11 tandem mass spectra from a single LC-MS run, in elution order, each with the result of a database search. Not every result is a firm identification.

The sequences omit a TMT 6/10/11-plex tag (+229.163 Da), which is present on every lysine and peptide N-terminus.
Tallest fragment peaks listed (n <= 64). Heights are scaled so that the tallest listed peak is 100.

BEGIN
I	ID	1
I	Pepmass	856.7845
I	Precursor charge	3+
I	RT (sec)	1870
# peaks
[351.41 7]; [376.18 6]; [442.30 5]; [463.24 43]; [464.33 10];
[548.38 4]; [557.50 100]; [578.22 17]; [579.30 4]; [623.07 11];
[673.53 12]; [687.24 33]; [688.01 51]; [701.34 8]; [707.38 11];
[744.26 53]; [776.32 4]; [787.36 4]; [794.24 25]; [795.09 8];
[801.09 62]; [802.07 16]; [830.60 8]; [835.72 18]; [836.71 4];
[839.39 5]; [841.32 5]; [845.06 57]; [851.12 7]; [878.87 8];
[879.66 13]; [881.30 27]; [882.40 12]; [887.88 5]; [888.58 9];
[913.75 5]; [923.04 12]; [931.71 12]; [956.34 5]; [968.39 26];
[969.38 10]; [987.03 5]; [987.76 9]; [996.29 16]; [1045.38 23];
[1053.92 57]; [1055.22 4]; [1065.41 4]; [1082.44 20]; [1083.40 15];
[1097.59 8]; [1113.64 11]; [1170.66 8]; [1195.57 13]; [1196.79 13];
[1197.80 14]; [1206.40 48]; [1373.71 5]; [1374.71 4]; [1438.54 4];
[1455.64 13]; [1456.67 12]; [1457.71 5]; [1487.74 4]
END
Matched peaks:
351.41,b2++
376.18,y1
463.24,y2
464.33,y2 iso1
557.50,b6++
578.22,y3
579.30,y3 iso1
623.07,b7++
687.24,b8++
701.34,b2
707.38,y4
744.26,b9++
776.32,y5-H2O
794.24,y5
795.09,y5 iso1
801.09,b10++
878.87,b12-H2O++
881.30,y6
882.40,y6 iso1
887.88,b12++
931.71,b13++
968.39,y7
969.38,y7 iso1
987.03,b14-H2O++
996.29,b14++
1053.92,b15++
1065.41,y8-NH3
1082.44,y8
1083.40,y8 iso1
1113.64,b6
1195.57,y9
1373.71,b8
1374.71,b8 iso1
1438.54,y11-NH3
1455.64,y11
1456.67,y11 iso1
Best hit: NKPLSDMELNSSSEDSK [very high]

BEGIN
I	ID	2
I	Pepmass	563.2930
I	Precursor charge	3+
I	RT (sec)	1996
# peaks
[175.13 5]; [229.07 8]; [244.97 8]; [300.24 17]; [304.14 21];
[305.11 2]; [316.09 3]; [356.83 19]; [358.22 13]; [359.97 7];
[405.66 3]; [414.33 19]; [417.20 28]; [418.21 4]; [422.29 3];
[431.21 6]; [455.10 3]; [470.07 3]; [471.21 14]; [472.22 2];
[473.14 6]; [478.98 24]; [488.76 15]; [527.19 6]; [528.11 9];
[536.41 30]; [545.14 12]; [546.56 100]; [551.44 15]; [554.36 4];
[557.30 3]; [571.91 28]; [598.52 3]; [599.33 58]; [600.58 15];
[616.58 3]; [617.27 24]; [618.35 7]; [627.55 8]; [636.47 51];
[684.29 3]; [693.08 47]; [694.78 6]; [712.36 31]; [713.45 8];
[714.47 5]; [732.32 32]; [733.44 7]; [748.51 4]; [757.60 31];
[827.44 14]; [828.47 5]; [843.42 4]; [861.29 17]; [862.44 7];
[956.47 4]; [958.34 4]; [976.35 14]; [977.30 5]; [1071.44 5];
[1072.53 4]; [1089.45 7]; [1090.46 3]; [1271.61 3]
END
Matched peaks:
175.13,y1
300.24,b3++ or y5-H2O++
304.14,y2
356.83,b4++
358.22,b1
414.33,b5++
417.20,y3
418.21,y3 iso1
422.29,y7-H2O++
431.21,y7++
471.21,b2
472.22,b2 iso1
478.98,b6++
488.76,y8++
527.19,b7-H2O++
536.41,b7++
545.14,y9++
571.91,b8++
599.33,b3
617.27,y5
618.35,y5 iso1
636.47,b9++
693.08,b10++
712.36,b4
713.45,b4 iso1
732.32,y6
733.44,y6 iso1
748.51,b11-H2O++
757.60,b11++
827.44,b5
828.47,b5 iso1
861.29,y7
862.44,y7 iso1
956.47,b6
958.34,y8-H2O
976.35,y8
977.30,y8 iso1
1089.45,y9
1090.46,y9 iso1
1271.61,b9
Best hit: QLQLDEDAELER [very high]

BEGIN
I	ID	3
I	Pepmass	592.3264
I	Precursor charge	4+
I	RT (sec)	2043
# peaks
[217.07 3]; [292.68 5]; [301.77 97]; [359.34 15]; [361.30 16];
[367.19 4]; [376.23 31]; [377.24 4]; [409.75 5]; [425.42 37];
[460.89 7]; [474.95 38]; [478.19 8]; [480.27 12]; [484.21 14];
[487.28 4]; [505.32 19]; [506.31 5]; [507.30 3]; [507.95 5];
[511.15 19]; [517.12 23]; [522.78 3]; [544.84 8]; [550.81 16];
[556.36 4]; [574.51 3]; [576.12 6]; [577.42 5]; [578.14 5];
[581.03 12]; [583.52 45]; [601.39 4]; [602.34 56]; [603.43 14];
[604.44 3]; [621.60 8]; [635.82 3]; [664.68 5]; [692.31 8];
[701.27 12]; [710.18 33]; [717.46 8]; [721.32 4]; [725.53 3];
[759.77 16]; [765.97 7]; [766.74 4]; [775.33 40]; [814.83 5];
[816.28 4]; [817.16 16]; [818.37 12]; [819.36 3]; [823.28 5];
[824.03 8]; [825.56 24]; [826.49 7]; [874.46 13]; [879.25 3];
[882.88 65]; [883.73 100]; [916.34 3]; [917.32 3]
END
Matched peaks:
301.77,y3++
359.34,y4++
361.30,b4++
367.19,b1
376.23,y1
377.24,y1 iso1
425.42,b5++
474.95,b6++
480.27,b2
484.21,b10+++
487.28,y2-H2O
505.32,y2
506.31,y2 iso1
517.12,b11+++
550.81,b12+++
556.36,b7++
602.34,y3
603.43,y3 iso1
621.60,b14+++
701.27,y10-NH3++ or y10-H2O++
710.18,y10++
717.46,y4
721.32,b4
725.53,b10++
759.77,y11++
775.33,b11++
818.37,y5
819.36,y5 iso1
825.56,b12++
882.88,b13++
Best hit: HILQQVYNHSVTDPEK [very high]

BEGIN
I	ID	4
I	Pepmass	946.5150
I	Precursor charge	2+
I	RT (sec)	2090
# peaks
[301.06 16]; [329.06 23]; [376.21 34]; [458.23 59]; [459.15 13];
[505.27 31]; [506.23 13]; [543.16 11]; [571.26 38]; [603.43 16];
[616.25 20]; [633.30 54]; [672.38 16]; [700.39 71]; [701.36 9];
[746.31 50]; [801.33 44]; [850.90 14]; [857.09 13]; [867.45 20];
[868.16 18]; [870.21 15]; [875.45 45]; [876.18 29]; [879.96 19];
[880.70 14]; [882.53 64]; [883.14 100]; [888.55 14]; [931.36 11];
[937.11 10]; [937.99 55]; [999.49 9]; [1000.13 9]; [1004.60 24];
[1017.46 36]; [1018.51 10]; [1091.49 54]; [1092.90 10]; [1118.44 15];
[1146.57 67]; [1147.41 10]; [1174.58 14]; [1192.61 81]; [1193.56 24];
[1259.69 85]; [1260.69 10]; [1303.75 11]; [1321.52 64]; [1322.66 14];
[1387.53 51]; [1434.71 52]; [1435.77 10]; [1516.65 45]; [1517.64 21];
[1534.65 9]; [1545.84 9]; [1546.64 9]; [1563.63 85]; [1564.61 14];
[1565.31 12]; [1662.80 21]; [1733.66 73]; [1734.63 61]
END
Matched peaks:
301.06,a1
329.06,b1
376.21,y1
458.23,b2
459.15,b2 iso1
505.27,y2
506.23,y2 iso1
543.16,a3
571.26,b3
616.25,y3-NH3
633.30,y3
672.38,a4
700.39,b4
701.36,b4 iso1
746.31,y4
801.33,b5
875.45,y5
888.55,b6
999.49,b7-H2O
1004.60,y6
1017.46,b7
1018.51,b7 iso1
1091.49,y7
1146.57,b8
1147.41,b8 iso1
1174.58,y8-H2O
1192.61,y8
1193.56,y8 iso1
1259.69,b9
1260.69,b9 iso1
1321.52,y9
1322.66,y9 iso1
1387.53,b10
1434.71,y10
1435.77,y10 iso1
1516.65,b11
1517.64,b11 iso1
1563.63,y11
1564.61,y11 iso1
Best hit: VEIETSEEIQEK [very high]

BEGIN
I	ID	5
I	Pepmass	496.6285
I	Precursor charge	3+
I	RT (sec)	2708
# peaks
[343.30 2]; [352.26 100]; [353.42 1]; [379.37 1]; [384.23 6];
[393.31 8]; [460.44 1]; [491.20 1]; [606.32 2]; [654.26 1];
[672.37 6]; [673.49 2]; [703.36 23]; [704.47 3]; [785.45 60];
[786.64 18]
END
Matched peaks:
352.26,y4++
384.23,b5-H2O++
393.31,b5++
606.32,y3
672.37,b4
673.49,b4 iso1
703.36,y4
704.47,y4 iso1
785.45,b5
786.64,b5 iso1
Best hit: LIDTIPDDK [very high]

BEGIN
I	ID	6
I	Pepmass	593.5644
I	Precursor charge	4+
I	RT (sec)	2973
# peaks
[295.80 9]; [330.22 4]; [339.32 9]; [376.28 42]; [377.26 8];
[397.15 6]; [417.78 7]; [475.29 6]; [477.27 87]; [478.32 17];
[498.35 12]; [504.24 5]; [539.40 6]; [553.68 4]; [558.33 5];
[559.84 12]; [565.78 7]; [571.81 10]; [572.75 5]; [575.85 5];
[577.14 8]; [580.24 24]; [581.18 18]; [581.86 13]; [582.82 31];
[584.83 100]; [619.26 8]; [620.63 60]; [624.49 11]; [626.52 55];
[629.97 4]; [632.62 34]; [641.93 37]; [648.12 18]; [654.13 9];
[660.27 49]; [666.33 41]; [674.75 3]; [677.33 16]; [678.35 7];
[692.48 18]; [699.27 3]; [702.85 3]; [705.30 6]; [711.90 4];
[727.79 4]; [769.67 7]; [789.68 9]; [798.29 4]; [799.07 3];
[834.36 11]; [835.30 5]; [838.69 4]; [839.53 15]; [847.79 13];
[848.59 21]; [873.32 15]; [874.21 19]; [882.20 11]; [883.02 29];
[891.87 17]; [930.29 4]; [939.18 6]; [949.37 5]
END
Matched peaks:
295.80,y3++
339.32,y4++
376.28,y1
377.26,y1 iso1
477.27,y2
478.32,y2 iso1
553.68,y8++
558.33,b3
624.49,b9-H2O++
648.12,y10++
677.33,y4
678.35,y4 iso1
705.30,b4
711.90,y11++
798.29,b12++
834.36,b5
835.30,b5 iso1
847.79,b13++
891.87,b14++
949.37,b6
Best hit: TLNFEDQTSTDNVSITK [very high]

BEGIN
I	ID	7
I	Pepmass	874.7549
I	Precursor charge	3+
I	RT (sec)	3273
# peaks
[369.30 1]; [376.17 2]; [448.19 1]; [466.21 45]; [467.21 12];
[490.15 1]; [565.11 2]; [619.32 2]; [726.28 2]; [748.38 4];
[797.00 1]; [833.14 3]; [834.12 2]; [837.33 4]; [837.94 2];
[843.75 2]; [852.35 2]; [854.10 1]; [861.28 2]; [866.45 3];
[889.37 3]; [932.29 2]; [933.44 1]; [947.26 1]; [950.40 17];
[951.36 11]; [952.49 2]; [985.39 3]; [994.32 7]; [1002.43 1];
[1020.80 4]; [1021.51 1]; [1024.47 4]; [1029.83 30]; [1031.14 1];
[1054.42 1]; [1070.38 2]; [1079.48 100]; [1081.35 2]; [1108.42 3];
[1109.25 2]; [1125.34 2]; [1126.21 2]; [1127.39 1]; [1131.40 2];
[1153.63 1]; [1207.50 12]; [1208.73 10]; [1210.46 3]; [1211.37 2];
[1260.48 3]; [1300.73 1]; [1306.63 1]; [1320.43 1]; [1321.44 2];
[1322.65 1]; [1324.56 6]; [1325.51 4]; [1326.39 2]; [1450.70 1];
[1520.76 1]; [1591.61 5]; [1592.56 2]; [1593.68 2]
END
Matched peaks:
466.21,y4
467.21,y4 iso1
837.33,b5
950.40,b6
951.36,b6 iso1
1029.83,b16++
1079.48,b17++
1210.46,b8
1211.37,b8 iso1
1324.56,b9
1325.51,b9 iso1
Best hit: EEGYELPYNPATDDYAVPPPR [high]

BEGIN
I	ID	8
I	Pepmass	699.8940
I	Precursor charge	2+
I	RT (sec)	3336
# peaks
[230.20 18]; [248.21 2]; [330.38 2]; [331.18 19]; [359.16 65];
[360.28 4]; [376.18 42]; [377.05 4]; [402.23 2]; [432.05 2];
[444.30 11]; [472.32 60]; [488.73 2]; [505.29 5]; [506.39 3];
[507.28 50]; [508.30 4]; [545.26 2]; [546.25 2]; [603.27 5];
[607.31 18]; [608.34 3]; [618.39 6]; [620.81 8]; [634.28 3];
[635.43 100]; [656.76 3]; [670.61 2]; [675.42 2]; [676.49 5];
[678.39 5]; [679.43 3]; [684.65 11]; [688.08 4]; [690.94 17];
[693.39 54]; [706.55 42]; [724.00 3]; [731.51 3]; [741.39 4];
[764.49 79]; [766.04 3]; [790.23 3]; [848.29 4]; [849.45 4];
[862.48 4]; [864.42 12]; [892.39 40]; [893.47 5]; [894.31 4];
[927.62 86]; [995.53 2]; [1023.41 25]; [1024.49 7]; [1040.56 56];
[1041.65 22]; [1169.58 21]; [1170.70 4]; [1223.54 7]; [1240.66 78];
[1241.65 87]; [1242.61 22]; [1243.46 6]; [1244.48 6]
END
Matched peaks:
331.18,a1
359.16,b1
360.28,b1 iso1
376.18,y1
377.05,y1 iso1
444.30,a2
472.32,b2
507.28,y2
508.30,y2 iso1
607.31,a3
635.43,b3
675.42,y3-H2O
676.49,y3-NH3
678.39,a4
690.94,precursor-H2O++
693.39,y3
706.55,b4
764.49,y4
864.42,a5
892.39,b5
893.47,b5 iso1
927.62,y5
995.53,a6
1023.41,b6
1024.49,b6 iso1
1040.56,y6
1041.65,y6 iso1
Best hit: ELYAWMK [very high]

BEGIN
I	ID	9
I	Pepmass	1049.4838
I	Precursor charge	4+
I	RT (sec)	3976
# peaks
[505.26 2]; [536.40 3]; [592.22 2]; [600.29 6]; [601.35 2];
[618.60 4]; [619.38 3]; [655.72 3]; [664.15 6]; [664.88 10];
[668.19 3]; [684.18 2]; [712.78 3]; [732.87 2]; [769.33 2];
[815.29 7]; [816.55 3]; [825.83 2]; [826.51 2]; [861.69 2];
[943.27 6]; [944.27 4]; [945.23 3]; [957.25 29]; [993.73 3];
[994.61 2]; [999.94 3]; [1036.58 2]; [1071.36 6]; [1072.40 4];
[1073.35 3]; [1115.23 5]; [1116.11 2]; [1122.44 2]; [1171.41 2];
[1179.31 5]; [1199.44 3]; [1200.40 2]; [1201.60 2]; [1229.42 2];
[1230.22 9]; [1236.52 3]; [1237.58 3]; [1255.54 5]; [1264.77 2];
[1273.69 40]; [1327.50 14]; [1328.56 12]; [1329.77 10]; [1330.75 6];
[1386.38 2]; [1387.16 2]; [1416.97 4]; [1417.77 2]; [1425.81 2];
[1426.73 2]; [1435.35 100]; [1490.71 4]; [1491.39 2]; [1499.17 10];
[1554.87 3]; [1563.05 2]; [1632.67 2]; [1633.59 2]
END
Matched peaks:
505.26,b3
668.19,b4
815.29,b5
943.27,b6
944.27,b6 iso1
957.25,y25+++
1071.36,b7
1072.40,b7 iso1
1199.44,b8
1200.40,b8 iso1
1229.42,y21++
1236.52,y10
1237.58,b19++
1327.50,b9
1328.56,b9 iso1
1499.17,y26++
Best hit: GSMYM(ox)QQQQPLLSTQDFNMAADIDPQNADVYHHR [moderate]; GSM(ox)YMQQQQPLLSTQDFNMAADIDPQNADVYHHR [very low]

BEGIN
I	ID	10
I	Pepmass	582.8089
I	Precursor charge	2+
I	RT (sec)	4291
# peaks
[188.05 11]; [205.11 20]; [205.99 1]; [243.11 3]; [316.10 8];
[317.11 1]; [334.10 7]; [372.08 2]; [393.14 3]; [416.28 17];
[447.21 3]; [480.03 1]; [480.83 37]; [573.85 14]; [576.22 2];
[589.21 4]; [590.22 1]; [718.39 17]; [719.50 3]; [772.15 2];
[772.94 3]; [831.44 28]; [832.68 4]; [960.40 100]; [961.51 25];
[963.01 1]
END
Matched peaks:
188.05,y1-NH3
205.11,y1
316.10,y2-H2O
334.10,y2
393.14,b1
447.21,y3
573.85,precursor-H2O++
576.22,y4
589.21,b3
590.22,b3 iso1
718.39,b4
719.50,b4 iso1
831.44,b5
960.40,b6
961.51,b6 iso1
Best hit: YPVELEW [very high]

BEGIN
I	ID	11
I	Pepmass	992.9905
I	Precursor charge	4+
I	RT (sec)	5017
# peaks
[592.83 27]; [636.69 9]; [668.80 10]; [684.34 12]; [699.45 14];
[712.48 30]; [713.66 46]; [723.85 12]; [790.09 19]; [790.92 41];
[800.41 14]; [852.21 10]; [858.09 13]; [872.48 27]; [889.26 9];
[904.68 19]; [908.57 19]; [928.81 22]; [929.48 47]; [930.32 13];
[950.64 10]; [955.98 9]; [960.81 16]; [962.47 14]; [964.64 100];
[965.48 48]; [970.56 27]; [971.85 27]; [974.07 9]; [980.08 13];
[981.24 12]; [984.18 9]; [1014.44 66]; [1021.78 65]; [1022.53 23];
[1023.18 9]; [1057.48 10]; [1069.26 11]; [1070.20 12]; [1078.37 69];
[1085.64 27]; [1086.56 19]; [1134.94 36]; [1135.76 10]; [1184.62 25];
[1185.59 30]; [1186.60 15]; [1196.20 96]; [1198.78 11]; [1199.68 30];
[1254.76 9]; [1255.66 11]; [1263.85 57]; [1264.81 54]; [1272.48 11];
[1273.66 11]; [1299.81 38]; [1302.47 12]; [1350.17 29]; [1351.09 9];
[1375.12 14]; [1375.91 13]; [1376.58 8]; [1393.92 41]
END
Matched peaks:
699.45,b4
712.48,y12++
800.41,b5
889.26,y7
964.64,y17++
970.56,b7
1014.44,y18++
1021.78,b17++
1078.37,y19++
1085.64,b8
1086.56,b8 iso1
1134.94,y20++
1184.62,b9
1254.76,b10-NH3 or y22-H2O++
1263.85,y22++
1302.47,b23++
Best hit: IQDLTGLDVSTAEELQVANYGVGGQYEPHFDFAR [high]

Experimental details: Species of origin: Homo sapiens. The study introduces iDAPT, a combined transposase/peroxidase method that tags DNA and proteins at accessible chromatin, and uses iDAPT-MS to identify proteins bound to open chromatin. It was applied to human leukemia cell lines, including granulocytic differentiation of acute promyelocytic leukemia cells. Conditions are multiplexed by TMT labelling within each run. Protease for the digest: trypsin. Setup: LTQ Orbitrap, CID. Fragment tolerance: 0.5 m/z.